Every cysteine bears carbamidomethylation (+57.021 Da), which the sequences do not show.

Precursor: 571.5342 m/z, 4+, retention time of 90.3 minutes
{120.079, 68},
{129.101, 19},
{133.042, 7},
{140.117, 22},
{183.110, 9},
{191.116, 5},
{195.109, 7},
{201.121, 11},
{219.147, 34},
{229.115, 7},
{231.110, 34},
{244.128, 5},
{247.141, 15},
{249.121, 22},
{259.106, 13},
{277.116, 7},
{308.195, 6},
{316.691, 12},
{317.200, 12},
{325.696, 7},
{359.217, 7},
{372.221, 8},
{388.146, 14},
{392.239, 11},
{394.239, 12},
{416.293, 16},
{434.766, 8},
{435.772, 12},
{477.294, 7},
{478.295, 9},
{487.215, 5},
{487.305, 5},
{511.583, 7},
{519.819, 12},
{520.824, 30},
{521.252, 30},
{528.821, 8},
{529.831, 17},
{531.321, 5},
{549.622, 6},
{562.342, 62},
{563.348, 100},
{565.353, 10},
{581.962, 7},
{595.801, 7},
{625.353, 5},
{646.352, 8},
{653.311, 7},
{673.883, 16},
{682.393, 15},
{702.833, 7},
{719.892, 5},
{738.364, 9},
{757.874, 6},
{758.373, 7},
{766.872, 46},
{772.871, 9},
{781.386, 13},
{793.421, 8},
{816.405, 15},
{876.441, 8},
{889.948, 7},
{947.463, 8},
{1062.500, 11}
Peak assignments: {"120.079": "imm(F)", "766.872": "y(14)++", "249.121": "a(2)+", "129.101": "y(1)-H2O+", "416.293": "y(3)+", "816.405": "y(15)++", "388.146": "b(3)-H2O+", "259.106": "b(2)-H2O+", "1062.500": "y(9)+", "738.364": "y(13)++", "947.463": "y(8)+", "876.441": "y(7)+", "646.352": "y(5)+", "511.583": "y(14)+++", "653.311": "y(11)++", "595.801": "y(10)++", "758.373": "y(6)-NH3+", "889.948": "y(16)++", "277.116": "b(2)+", "757.874": "y(14)-H2O++", "531.321": "y(4)+", "487.215": "b(4)-H2O+"}
Possible sequences: {"EFEVFVGGLDKDATEDDLRK": "99%"}
Modifications: none
Molecular formula: C100H155N25O36
Calculated monoisotopic mass: 2282.1067 Da
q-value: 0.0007
Order not shown by the fragments: E1-F2, E3-V4, G8-L9, T14-E15, L18-K20

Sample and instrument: Experimental condition: organism: Nicotiana benthamiana. The digestion used trypsin. Recorded with HCD fragmentation (instrument: Orbitrap Exploris 480).